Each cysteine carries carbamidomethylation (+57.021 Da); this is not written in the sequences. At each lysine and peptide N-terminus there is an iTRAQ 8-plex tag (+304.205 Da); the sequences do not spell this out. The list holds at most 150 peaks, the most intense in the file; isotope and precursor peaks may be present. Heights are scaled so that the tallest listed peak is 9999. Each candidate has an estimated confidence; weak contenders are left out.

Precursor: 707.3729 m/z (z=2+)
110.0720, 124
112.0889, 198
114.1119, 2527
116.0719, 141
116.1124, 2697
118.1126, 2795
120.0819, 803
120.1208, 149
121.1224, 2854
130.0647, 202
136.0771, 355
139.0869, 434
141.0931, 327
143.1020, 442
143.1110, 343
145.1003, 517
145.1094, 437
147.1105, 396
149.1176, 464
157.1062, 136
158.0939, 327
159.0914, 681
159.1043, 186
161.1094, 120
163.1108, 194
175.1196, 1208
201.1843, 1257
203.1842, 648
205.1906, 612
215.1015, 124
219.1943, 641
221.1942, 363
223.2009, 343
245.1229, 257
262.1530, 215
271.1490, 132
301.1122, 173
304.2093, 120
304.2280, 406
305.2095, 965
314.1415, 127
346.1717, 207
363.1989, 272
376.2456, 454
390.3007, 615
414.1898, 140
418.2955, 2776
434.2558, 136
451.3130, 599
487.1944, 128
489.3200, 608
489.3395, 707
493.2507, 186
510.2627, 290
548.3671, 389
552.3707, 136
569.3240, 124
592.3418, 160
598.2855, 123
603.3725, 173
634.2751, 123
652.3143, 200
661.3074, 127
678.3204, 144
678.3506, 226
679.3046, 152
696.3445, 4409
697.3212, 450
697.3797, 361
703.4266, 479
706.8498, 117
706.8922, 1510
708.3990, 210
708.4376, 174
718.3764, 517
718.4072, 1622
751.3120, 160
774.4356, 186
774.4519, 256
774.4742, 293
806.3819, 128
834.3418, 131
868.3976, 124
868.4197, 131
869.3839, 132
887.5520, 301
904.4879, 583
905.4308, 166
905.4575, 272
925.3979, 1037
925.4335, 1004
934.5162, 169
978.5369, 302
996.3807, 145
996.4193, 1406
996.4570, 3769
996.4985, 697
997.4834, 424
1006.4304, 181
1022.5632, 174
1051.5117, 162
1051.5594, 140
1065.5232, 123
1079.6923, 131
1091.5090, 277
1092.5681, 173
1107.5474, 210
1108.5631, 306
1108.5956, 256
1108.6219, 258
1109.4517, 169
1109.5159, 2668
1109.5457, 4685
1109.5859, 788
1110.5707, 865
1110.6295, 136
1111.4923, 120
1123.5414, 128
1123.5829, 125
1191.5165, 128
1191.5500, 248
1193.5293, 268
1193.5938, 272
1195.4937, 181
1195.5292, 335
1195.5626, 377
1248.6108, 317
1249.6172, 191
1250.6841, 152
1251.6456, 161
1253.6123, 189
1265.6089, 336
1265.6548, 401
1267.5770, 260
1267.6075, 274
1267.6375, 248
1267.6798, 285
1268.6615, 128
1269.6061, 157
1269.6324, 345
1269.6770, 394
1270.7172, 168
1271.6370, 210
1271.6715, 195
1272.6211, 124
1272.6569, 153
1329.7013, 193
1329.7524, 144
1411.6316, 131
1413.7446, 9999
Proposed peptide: LAGGDWFTSR - 99%
Modified residues: only the fixed ones | Formula: C57[13C]7H96N17[15N]O18 | Theoretical neutral mass: 1412.7355 Da | Precursor error: -3.0 ppm | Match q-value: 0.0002 | Source protein: Protein phosphatase 2 scaffold subunit Aalpha (PPP2R1A, A0ABI8AHM3) | Protein positions: 135-144 | Organism: Felis catus | Observed mass: 1412.731 Da
Peak assignments: 1413.7446 precursor, 696.3445 y5, 996.4570 y9, 121.1224 reporter ion, 118.1126 reporter ion, 418.2955 b1, 116.1124 reporter ion, 114.1119 reporter ion, 718.4072 b5, 175.1196 y1, 925.4335 y8, 489.3395 b2, 159.0914 imm(W), 390.3007 a1, 904.4879 b6, 158.0939 y1-NH3, 510.2627 y4, 363.1989 y3, 245.1229 y2-NH3, 678.3506 y5-H2O, 262.1530 y2, 346.1717 y3-NH3, 112.0889 imm(R-NH3), 493.2507 y4-NH3, 603.3725 b4, 120.1208 reporter ion, 1051.5594 b7, 868.3976 y7

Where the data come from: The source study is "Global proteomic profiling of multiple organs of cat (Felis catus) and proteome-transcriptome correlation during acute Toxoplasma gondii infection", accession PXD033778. Material from Felis catus was analysed. Sample details: time: 7 days post-infection. Protein cleavage by trypsin. The experiment used TripleTOF 5600 as its mass spectrometer.